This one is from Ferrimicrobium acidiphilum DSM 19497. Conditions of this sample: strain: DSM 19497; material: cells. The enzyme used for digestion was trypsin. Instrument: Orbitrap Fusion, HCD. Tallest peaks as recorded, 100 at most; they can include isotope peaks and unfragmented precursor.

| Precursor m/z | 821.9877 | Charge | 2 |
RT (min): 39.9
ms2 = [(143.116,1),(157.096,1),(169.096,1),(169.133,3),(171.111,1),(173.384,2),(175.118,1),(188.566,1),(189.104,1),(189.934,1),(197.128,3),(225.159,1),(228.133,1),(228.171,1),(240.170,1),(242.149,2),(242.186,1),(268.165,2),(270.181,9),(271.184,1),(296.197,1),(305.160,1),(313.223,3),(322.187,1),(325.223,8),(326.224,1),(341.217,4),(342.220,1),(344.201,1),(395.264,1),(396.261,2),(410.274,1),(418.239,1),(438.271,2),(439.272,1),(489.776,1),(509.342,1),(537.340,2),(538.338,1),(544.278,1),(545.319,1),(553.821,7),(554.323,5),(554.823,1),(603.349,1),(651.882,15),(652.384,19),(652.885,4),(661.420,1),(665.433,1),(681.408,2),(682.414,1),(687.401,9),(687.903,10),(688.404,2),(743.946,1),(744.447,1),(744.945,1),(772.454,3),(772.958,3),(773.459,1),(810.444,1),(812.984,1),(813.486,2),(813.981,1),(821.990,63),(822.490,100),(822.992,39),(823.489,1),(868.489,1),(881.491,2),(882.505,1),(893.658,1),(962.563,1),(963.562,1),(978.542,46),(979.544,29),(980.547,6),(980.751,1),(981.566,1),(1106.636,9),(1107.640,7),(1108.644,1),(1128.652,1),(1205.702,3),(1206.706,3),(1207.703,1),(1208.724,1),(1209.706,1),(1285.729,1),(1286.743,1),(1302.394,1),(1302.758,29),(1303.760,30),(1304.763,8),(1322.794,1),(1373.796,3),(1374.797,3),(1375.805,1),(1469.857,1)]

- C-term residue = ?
  That is arginine (R).

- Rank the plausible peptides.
  VGIAPVKPAEFVIFR (99%)

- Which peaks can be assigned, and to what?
  175.12 = y1+, 322.19 = y2+, 681.41 = y5+, 810.44 = y6+, 881.49 = y7+, 978.54 = y8+, 489.78 = y8++, 1106.64 = y9+, 553.82 = y9++, 1205.70 = y10+, 603.35 = y10++, 1302.76 = y11+, 651.88 = y11++, 1373.80 = y12+, 687.40 = y12++, 743.95 = y13++, 772.45 = y14++, 157.10 = b2+, 270.18 = b3+, 341.22 = b4+, 438.27 = b5+, 537.34 = b6+, 665.43 = b7+, 962.56 = b10+, 305.16 = y2-NH3+, 1285.73 = y11-NH3+, 1469.86 = y13-NH3+, 652.38 = b13-H2O++, 242.19 = a3+, 313.22 = a4+, 410.27 = a5+, 509.34 = a6+, 812.98 = prec-H2O++, 821.99 = prec++, 169.10 = int(AP), 169.13 = int(PV-CO), 171.11 = int(GI), 197.13 = int(PV), 228.17 = int(VK), 242.15 = int(GIA), 268.17 = int(APV), 325.22 = int(PVK), 396.26 = int(APVK), 544.28 = int(PAEFV), 271.18 = b3+ iso1, 326.22 = int(PVK) iso1, 342.22 = b4+ iso1, 439.27 = b5+ iso1, 554.32 = y9++ iso1, 554.82 = y9++ iso2, 652.89 = b13-H2O++ iso1, 682.41 = y5+ iso1, 687.90 = y12++ iso1, 688.40 = y12++ iso2, 744.45 = y13++ iso1, 744.95 = y13++ iso2, 772.96 = y14++ iso1, 773.46 = y14++ iso2, 813.49 = prec-H2O++ iso1, 813.98 = prec-H2O++ iso2, 822.49 = prec++ iso1, 822.99 = prec++ iso2, 823.49 = prec++ iso3, 963.56 = b10+ iso1, 979.54 = y8+ iso1, 980.55 = y8+ iso2, 1107.64 = y9+ iso1, 1108.64 = y9+ iso2, 1206.71 = y10+ iso1, 1207.70 = y10+ iso2, 1286.74 = y11-NH3+ iso1, 1303.76 = y11+ iso1, 1304.76 = y11+ iso2, 1374.80 = y12+ iso1, 1375.81 = y12+ iso2

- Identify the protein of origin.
  Phage tail sheath protein (FEAC_28460, A0A0D8FR14), residues 498 to 512.

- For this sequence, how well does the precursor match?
  A theoretical m/z of 821.9876 puts the error at +0.1 ppm.